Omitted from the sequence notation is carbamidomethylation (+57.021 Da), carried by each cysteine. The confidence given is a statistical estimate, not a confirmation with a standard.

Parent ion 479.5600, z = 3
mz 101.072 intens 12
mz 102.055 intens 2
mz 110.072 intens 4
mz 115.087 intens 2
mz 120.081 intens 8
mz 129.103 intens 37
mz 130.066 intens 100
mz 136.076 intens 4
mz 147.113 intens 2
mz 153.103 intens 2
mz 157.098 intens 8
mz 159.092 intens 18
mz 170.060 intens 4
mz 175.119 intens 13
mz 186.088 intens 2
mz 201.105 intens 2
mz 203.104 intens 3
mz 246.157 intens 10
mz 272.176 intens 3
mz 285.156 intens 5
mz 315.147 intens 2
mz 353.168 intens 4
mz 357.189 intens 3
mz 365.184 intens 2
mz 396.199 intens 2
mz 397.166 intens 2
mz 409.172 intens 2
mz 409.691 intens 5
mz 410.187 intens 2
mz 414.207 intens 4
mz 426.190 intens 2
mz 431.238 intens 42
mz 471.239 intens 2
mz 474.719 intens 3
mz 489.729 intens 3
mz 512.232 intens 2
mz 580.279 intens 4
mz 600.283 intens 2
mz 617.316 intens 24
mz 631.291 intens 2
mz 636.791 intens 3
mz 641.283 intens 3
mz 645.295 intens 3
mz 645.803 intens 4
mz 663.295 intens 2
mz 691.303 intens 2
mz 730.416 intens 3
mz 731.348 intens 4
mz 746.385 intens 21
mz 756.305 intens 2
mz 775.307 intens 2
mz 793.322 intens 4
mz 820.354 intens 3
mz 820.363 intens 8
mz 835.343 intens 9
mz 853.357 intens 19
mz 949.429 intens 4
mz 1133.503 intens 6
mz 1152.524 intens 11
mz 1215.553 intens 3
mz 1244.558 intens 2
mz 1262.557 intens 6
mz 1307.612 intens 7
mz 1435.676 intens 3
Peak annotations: [(101.072, "Q immonium"), (129.103, "a2"), (157.098, "b2"), (159.092, "W immonium"), (175.119, "y1"), (186.088, "int(GQ)"), (246.157, "y2"), (285.156, "b3"), (315.147, "int(QW)"), (357.189, "y3-NH3"), (414.207, "y4-NH3"), (431.238, "y4"), (471.239, "b4"), (474.719, "y8-H2O++"), (600.283, "y5-NH3"), (617.316, "y5"), (756.305, "y6"), (820.354, "b7"), (835.343, "y7-H2O"), (853.357, "y7"), (1152.524, "y9"), (1244.558, "b11-H2O"), (1262.557, "b11")]
Suggested sequence: GVQWIPDWGQAR + an aluminium ion in place of three protons (+23.958 Da) (site open)
Estimated probability: 0.90
Runners-up: none
Protein's organism: Enterobacter cloacae | Observed mass: 1435.658 Da

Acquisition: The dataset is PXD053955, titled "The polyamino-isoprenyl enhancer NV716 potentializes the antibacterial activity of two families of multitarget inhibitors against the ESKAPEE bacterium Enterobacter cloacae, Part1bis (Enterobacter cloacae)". Taxonomy: Enterobacter cloacae. Cells treated overnight with probe plus NV716 were bead-lysed, clicked to desthiobiotin-PEG3-azide and enriched on streptavidin. Proteins ran briefly into a NuPAGE gel and were trypsin digested. LC-MS/MS ran on a Q Exactive Plus with HCD, label-free quantification. Experimental condition: strain: ATCC 23355; material: cell lysate; extract: streptavidin enrichment of click-labelled proteins. enzyme=trypsin. Tandem mass spectra were obtained on Q Exactive Plus. Note that fragments of known charge are reported as if singly charged.